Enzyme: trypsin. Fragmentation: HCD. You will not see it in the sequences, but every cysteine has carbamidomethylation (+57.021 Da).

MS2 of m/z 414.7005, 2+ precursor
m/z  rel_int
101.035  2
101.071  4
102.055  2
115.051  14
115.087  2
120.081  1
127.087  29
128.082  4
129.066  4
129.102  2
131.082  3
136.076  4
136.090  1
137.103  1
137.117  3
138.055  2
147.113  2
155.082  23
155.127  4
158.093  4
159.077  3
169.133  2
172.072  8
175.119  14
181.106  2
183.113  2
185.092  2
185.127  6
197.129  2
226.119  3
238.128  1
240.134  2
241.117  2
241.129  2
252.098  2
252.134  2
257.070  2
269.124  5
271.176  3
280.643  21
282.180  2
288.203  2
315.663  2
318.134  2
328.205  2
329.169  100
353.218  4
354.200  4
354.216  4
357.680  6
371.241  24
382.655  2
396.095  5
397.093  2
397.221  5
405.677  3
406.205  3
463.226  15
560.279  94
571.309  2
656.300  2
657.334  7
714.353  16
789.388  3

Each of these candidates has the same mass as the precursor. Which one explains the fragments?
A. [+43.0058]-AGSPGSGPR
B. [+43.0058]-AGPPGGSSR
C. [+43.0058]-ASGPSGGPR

Option B: [+43.0058]-AGPPGGSSR. Count of matched b and y ions: 7 for A, 12 for B and 4 for C.

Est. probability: 0.99
Peak identities: 115.05: b1, 127.09: internal GP-CO, 155.08: internal GP, 158.09: y1-NH3, 172.07: b2, 175.12: y1, 241.13: a3, 252.13: internal GPP, 269.12: b3, 280.64: y6++, 329.17: y7++, 357.68: y8++, 406.21: y4, 463.23: y5, 560.28: y6, 657.33: y7, 714.35: y8